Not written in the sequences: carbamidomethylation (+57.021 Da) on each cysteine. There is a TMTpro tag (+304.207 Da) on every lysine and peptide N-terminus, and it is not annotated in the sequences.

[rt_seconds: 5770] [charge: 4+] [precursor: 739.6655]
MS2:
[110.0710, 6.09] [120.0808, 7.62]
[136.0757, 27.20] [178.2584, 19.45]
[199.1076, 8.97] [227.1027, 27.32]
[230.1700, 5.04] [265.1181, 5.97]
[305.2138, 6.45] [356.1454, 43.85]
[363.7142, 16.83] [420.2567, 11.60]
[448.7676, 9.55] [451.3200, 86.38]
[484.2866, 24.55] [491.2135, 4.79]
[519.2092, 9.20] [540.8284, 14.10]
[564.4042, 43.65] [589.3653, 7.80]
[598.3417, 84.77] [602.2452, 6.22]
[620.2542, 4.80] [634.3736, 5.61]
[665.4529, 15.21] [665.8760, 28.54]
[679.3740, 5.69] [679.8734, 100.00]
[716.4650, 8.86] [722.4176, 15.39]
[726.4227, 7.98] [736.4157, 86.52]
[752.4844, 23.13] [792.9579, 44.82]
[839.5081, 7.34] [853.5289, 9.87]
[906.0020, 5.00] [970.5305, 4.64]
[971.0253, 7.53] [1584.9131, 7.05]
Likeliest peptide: VGQHLGALDYLLPEEYTSTLK (0.99)
Mods: only the fixed ones
Share of listed intensity explained: 88%
Bonds covered: 17 of 20
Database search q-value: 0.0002
Residues whose order the peaks leave open: V1-Q3, P13-E14
Peaks accounted for: 679.8734 is b10^2 | 736.4157 is b11^2 | 451.3200 is y1 | 598.3417 is b9^2 | 792.9579 is b12^2 | 356.1454 is int(PEE) | 564.4042 is y2 | 227.1027 is int(PE) | 136.0757 is immonium Y | 484.2866 is b7^2 | 752.4844 is y4 | 363.7142 is b4^2 | 665.4529 is y3 | 540.8284 is b8^2 | 420.2567 is b5^2 | 853.5289 is y5 | 448.7676 is b6^2 | 519.2092 is int(PEEY) | 199.1076 is int(PE-CO) | 726.4227 is b4 | 589.3653 is b3 | 971.0253 is b15^2 isotope | 839.5081 is b5 | 1584.9131 is b12 | 305.2138 is cleaved tag | 110.0710 is immonium H | 265.1181 is int(YT) | 906.0020 is b14^2 | 620.2542 is int(PEEYT) | 970.5305 is b15^2

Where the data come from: Sample from Mus musculus. Sample details: material: heart. The peptides come from proteins digested with trypsin. The mass spectrometer used was Orbitrap Fusion Lumos, with HCD as the fragmentation method.